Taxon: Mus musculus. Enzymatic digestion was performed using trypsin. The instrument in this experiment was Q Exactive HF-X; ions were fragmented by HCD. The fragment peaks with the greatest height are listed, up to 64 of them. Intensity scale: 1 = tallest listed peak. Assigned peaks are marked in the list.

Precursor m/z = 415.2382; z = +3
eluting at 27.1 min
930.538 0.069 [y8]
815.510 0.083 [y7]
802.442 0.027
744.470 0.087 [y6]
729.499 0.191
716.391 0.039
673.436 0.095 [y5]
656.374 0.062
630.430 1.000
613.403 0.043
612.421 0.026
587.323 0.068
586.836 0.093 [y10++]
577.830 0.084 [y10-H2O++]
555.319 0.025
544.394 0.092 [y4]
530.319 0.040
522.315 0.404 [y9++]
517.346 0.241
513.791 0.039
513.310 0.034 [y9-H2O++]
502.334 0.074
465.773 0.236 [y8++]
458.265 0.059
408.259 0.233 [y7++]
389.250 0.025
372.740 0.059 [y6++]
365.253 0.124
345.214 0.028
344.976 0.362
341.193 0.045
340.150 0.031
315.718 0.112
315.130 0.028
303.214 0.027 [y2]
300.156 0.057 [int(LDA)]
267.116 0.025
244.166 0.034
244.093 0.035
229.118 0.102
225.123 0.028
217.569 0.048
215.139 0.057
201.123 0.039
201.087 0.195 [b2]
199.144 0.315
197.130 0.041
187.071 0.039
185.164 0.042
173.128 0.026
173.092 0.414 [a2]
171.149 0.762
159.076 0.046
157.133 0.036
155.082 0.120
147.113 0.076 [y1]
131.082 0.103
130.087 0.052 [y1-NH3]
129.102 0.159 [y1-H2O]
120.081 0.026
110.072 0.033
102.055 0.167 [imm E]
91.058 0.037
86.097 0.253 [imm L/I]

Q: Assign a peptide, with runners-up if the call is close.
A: AELDAAEKLRK
Confidence: confident, 99%

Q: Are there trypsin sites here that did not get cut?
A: n = 2; after K8 and R10.